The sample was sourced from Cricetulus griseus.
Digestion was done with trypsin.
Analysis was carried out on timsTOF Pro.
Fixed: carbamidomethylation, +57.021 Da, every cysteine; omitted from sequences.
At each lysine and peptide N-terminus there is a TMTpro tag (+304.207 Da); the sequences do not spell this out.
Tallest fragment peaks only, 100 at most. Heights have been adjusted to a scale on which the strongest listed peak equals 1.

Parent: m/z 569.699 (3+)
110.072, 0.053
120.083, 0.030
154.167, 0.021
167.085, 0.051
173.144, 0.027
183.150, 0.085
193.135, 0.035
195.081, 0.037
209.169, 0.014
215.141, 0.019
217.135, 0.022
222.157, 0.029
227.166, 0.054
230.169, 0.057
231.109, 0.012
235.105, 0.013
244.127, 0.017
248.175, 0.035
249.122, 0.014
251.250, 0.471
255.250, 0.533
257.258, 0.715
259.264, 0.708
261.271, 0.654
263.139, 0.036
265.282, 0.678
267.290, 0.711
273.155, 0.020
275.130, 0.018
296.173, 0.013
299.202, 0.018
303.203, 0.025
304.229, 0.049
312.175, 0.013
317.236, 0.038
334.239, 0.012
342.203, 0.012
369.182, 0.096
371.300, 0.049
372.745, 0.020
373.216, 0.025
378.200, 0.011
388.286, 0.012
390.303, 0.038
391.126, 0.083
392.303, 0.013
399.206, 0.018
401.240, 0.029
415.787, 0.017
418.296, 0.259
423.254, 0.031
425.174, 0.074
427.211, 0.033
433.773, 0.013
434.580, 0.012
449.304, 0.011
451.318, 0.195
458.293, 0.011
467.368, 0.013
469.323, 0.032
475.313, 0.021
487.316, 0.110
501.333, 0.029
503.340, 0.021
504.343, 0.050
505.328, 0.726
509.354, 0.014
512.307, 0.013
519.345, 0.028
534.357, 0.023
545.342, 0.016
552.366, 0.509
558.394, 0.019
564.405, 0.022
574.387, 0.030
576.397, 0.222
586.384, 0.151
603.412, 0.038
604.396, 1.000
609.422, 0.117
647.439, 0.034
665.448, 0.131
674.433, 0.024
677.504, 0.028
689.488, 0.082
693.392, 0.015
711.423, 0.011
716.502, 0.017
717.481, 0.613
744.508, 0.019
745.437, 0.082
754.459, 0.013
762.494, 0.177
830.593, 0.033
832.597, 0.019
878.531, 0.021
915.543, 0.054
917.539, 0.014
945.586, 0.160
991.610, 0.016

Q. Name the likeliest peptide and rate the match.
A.
1. LSVILDPLTK (99%)

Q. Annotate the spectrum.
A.
b3+ 604.396
b2+ 505.328
b4+ 717.481
y2+ 552.366
b1+ 418.296
a3+ 576.397
y1+ 451.318
y4+ 762.494
b6+ 945.586
b3-H2O+ 586.384
y3+ 665.448
b2-H2O+ 487.316
a4+ 689.488
a1+ 390.303
y3-H2O+ 647.439
y2-H2O+ 534.357
y4-H2O++ 372.745
internal ILD 342.203

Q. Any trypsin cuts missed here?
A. Missed sites: 0.

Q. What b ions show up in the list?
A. b1, b2, b3, b4 and b6.